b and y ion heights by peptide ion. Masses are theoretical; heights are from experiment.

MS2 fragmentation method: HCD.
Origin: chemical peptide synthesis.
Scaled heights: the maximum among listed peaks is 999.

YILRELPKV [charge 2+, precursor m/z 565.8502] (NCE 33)
118.086,21 = y(1)
246.181,76 = y(2)
273.674,4 = b(4)^2
277.155,88 = b(2)
338.195,41 = b(5)^2
343.234,195 = y(3)
371.235,7 = y(6)^2
390.239,6 = b(3)
394.737,43 = b(6)^2
427.777,8 = y(7)^2
443.263,25 = b(7)^2
456.318,15 = y(4)
484.319,52 = y(8)^2
507.311,22 = b(8)^2
546.340,54 = b(4)
585.361,4 = y(5)
675.382,351 = b(5)
741.462,30 = y(6)
788.466,999 = b(6)
854.546,196 = y(7)
885.519,22 = b(7)
967.630,37 = y(8)
1013.614,55 = b(8)

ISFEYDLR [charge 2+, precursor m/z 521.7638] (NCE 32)
175.119,85 = y(1)
201.123,231 = b(2)
283.650,4 = y(4)^2
288.203,748 = y(2)
348.192,6 = b(3)
403.230,70 = y(3)
421.706,34 = y(6)^2
477.234,9 = b(4)
566.293,397 = y(4)
640.298,4 = b(5)
695.336,420 = y(5)
755.325,4 = b(6)
842.404,733 = y(6)
929.436,999 = y(7)

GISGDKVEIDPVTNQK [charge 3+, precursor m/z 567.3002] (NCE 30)
147.113,409 = y(1)
171.113,468 = b(2)
258.145,164 = b(3)
275.171,45 = y(2)
343.695,662 = y(6)^2
389.214,137 = y(3)
401.209,122 = y(7)^2
490.262,375 = y(4)
558.288,280 = b(6)
589.330,180 = y(5)
635.854,56 = y(11)^2
657.357,84 = b(7)
686.383,984 = y(6)
693.367,70 = y(12)^2
721.878,116 = y(13)^2
765.394,999 = y(14)^2
786.399,269 = b(8)
801.410,296 = y(7)
899.483,66 = b(9)
914.494,112 = y(8)
1014.510,179 = b(10)
1043.537,165 = y(9)
1142.605,80 = y(10)

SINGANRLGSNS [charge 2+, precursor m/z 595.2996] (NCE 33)
106.050,61 = y(1)
201.123,301 = b(2)
220.093,71 = y(2)
315.166,81 = b(3)
364.146,32 = y(4)
477.230,25 = y(5)
633.331,57 = y(6)
713.369,103 = b(7)
747.374,260 = y(7)
818.411,186 = y(8)
826.453,78 = b(8)
875.433,509 = y(9)
883.474,57 = b(9)
970.506,44 = b(10)
989.476,999 = y(10)

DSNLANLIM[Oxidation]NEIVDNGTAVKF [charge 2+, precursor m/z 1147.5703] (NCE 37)
203.066,164 = b(2)
294.181,884 = y(2)
317.109,999 = b(3)
393.250,155 = y(3)
430.193,635 = b(4)
464.287,130 = y(4)
501.230,293 = b(5)
565.334,92 = y(5)
615.273,171 = b(6)
622.356,197 = y(6)
728.357,571 = b(7)
736.399,465 = y(7)
841.441,75 = b(8)
851.426,456 = y(8)
950.494,380 = y(9)
1063.578,154 = y(10)
1192.621,84 = y(11)
1306.664,139 = y(12)

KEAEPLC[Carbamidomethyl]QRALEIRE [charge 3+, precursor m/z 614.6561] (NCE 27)
148.060,45 = y(1)
258.145,55 = b(2)
329.182,42 = b(3)
417.246,163 = y(3)
458.225,70 = b(4)
556.779,17 = b(9)^2
587.803,32 = y(9)^2
644.346,28 = y(10)^2
648.840,16 = b(11)^2
659.372,18 = y(5)
692.872,716 = y(11)^2
713.361,107 = b(12)^2
730.409,24 = y(6)
757.393,164 = y(12)^2
792.912,999 = y(13)^2
857.433,908 = y(14)^2

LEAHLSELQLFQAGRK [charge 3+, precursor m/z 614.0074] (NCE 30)
147.113,544 = y(1)
216.140,100 = y(4)^2
226.119,188 = b(4)^2
243.134,390 = b(2)
280.169,86 = y(5)^2
314.171,99 = b(3)
353.703,188 = y(6)^2
360.235,142 = y(3)
410.245,210 = y(7)^2
431.272,452 = y(4)
447.240,218 = b(8)^2
451.230,146 = b(4)
474.275,90 = y(8)^2
511.269,556 = b(9)^2
559.331,827 = y(5)
564.314,179 = b(5)
567.811,171 = b(10)^2
638.854,209 = y(11)^2
651.346,204 = b(6)
695.396,445 = y(12)^2
706.399,999 = y(6)
763.926,268 = y(13)^2
780.389,429 = b(7)
799.444,425 = y(14)^2
819.484,542 = y(7)
893.473,418 = b(8)
1021.531,475 = b(9)
1134.615,157 = b(10)

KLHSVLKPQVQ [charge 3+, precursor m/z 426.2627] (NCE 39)
147.076,999 = y(1)
190.126,17 = b(3)^2
233.642,26 = b(4)^2
242.186,132 = b(2)
246.145,91 = y(2)
283.176,20 = b(5)^2
339.719,31 = b(6)^2
379.245,140 = b(3)
452.292,20 = b(8)^2
466.277,55 = b(4)
471.256,196 = y(4)
565.346,111 = b(5)
599.351,61 = y(5)
678.430,84 = b(6)
712.435,32 = y(6)
806.525,19 = b(7)

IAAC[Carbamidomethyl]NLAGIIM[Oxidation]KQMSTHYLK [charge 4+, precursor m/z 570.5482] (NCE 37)
147.113,999 = y(1)
185.128,582 = b(2)
221.127,130 = y(5)^3
256.166,128 = b(3)
260.197,298 = y(2)
423.260,173 = y(3)
440.223,140 = y(7)^2
465.909,94 = y(11)^3
530.239,349 = b(5)
560.319,166 = y(4)
641.818,191 = y(10)^2
643.323,232 = b(6)
698.360,225 = y(11)^2
714.360,160 = b(7)
783.413,193 = y(13)^2
818.931,137 = y(14)^2
879.439,316 = y(7)
1007.498,177 = y(8)
1135.593,157 = y(9)

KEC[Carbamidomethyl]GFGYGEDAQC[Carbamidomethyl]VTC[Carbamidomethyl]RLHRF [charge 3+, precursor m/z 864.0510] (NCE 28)
166.086,90 = y(1)
258.145,153 = b(2)
418.175,127 = b(3)
622.265,159 = b(5)
724.356,774 = y(11)^2
781.869,212 = y(12)^2
846.391,134 = y(13)^2
874.901,642 = y(14)^2
956.433,204 = y(15)^2
984.944,899 = y(16)^2
1058.478,273 = y(17)^2
1086.989,558 = y(18)^2
1167.004,999 = y(19)^2
1231.525,597 = y(20)^2